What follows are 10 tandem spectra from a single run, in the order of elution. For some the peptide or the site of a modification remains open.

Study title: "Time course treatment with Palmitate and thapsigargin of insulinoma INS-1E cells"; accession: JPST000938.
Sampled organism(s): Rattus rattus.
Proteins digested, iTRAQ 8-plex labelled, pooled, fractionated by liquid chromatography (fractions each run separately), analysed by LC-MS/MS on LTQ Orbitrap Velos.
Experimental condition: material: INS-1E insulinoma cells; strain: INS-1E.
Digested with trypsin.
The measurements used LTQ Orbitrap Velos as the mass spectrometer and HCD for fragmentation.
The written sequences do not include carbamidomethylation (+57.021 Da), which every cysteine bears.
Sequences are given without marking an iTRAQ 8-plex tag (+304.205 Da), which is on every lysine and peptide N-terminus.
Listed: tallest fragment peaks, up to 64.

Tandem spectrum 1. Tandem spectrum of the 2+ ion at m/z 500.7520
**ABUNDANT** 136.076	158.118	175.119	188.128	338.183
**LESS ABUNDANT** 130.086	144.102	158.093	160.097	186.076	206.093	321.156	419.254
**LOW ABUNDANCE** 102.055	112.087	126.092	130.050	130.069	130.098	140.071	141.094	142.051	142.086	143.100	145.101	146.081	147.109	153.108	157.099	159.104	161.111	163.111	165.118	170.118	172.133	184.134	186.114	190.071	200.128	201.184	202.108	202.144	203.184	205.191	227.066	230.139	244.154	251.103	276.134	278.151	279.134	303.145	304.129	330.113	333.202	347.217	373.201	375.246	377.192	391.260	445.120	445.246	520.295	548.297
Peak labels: no assignments
Best hit: none found

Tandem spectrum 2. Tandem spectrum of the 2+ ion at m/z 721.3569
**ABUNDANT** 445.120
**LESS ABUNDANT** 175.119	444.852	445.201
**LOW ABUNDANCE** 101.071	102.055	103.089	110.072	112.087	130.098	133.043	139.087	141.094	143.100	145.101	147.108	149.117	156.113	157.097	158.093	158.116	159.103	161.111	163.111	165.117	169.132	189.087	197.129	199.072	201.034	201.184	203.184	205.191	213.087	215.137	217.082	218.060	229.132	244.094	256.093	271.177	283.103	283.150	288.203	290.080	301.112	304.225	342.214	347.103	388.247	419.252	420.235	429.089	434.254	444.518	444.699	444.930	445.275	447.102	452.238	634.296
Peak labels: no assignments
Best hit: no confident match

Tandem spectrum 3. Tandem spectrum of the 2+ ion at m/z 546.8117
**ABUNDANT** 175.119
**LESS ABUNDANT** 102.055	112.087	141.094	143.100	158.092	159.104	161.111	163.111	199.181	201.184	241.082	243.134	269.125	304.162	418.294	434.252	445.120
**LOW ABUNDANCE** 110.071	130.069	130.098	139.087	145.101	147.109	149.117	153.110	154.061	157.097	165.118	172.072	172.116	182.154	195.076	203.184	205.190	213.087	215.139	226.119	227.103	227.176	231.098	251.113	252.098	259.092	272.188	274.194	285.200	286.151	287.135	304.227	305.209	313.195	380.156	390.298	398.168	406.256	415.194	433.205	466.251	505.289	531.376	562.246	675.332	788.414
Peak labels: no assignments
Best hit: none found

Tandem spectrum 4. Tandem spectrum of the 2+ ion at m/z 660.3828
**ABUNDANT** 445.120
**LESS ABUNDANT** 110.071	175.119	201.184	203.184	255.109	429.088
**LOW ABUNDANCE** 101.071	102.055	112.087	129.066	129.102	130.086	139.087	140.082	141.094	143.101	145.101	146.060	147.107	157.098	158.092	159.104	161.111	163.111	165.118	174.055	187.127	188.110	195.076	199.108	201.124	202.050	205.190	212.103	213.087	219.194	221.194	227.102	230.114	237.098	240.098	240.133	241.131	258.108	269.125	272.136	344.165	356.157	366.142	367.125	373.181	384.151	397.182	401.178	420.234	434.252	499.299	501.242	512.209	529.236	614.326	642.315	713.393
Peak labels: no assignments
Best hit: not identified

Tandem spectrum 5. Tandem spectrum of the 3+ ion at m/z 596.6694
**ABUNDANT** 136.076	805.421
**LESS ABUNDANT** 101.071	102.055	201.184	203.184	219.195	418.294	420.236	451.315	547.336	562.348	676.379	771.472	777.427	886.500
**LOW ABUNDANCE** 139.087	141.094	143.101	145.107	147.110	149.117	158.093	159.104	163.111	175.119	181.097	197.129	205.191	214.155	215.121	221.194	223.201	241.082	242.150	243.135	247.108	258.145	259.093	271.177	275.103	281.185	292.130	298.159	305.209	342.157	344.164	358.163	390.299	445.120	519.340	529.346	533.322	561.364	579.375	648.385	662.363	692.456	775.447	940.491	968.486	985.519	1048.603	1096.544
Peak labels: no assignments
Best hit: no confident match
Some peaks fit a peptide that may have been co-isolated: LEEEYQIQK/3 at m/z 596.67, with y1 451.32, b2 547.34, y2 579.38, b3 676.38, y3 692.46, b4 805.42, b5 968.49, b6 1096.54

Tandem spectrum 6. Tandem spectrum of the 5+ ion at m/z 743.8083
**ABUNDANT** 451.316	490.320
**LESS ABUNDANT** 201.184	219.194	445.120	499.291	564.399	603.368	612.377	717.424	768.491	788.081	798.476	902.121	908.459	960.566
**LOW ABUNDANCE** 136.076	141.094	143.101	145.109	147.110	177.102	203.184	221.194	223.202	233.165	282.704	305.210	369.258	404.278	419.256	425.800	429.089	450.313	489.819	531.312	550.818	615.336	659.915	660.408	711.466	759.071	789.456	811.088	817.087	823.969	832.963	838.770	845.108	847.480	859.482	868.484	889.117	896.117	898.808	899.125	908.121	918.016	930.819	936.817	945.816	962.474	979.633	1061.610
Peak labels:
451.32: y1 +K
564.40: y2 +I
282.70: y2++
711.47: y3 +F
768.49: y4 +G
369.26: b1++ +K
425.80: b2++ +I
979.63: b3 +E
490.32: b3++
603.37: b5++ +PE
659.92: b6++ +L
717.42: b7++ +D
789.46: b9++ +GS
832.96: b10++ +S
868.48: b11++ +A
918.02: b12++ +V
759.07: b16+++
788.08: b17+++ +S
817.09: b18+++ +S
823.97: b10-H2O++
859.48: b11-H2O++
305.21: cleaved tag
660.41: b6++ 13C
Best hit: KIEPELDGSSAVTSHDSSTNGLIGFIK [near certain]

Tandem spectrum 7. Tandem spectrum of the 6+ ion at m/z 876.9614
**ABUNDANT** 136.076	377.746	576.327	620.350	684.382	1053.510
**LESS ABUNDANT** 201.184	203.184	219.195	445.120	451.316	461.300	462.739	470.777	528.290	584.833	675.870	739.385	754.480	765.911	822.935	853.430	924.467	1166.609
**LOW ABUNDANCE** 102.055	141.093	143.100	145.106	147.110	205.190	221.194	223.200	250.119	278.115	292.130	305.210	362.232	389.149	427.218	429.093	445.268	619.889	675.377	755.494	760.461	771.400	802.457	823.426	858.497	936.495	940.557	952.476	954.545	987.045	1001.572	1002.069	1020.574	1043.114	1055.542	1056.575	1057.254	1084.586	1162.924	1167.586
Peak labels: no assignments
Best hit: not identified

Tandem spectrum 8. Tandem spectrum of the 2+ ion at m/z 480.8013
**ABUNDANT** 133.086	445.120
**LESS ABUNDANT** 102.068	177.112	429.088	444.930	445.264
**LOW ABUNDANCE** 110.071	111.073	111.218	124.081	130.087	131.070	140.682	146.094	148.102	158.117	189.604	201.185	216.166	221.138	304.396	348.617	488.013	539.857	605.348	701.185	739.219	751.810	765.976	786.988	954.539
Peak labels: no assignments
Best hit: unidentified

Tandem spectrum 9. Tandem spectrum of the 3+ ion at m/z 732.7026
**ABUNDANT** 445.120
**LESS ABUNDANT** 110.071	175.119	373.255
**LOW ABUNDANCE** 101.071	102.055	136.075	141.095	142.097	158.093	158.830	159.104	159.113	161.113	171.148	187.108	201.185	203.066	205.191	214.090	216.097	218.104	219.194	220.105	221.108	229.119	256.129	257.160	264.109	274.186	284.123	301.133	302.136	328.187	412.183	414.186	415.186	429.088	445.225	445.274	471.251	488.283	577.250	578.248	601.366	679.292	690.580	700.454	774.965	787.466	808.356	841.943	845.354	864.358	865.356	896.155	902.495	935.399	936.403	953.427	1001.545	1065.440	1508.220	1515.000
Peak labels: no assignments
Best hit: not identified

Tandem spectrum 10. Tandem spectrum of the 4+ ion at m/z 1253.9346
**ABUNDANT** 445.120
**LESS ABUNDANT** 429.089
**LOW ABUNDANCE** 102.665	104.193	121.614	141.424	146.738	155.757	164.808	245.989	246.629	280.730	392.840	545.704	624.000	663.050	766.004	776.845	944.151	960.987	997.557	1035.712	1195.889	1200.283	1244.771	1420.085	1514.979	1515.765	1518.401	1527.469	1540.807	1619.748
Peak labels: no assignments
Best hit: not identified